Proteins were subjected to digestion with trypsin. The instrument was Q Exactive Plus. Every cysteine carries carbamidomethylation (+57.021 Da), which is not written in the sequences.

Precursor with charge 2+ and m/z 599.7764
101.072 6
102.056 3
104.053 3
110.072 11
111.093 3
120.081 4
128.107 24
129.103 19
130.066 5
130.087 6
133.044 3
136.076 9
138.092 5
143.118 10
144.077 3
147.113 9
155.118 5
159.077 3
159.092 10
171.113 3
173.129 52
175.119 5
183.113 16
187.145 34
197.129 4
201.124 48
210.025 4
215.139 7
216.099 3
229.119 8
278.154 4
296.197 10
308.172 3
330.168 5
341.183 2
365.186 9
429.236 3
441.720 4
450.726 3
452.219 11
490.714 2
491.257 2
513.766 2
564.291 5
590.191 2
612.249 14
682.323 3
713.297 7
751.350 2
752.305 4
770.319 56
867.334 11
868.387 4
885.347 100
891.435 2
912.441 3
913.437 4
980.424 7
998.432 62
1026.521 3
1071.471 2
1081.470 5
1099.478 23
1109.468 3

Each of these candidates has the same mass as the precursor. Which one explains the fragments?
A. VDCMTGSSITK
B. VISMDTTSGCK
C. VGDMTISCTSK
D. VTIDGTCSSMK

VTIDGTCSSMK, candidate D. Count the b and y ions that match: 2 for A, 2 for B, 2 for C and 12 for D.

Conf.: secure
Ions assigned:
104.05: M immonium
129.10: y1-H2O
130.09: y1-NH3
133.04: C(cam) immonium
147.11: y1
159.08: int GT
173.13: a2
183.11: b2-H2O
187.15: int TI-CO
197.13: int TI-H2O
201.12: b2
215.14: int TI
229.12: int ID
278.15: y2
296.20: b3-H2O
330.17: int TID
365.19: y3
429.24: b4
452.22: y4
490.71: y9-H2O^2
612.25: y5
713.30: y6
752.31: y7-H2O
770.32: y7
867.33: y8-H2O
885.35: y8
980.42: y9-H2O
998.43: y9
1081.47: y10-H2O
1099.48: y10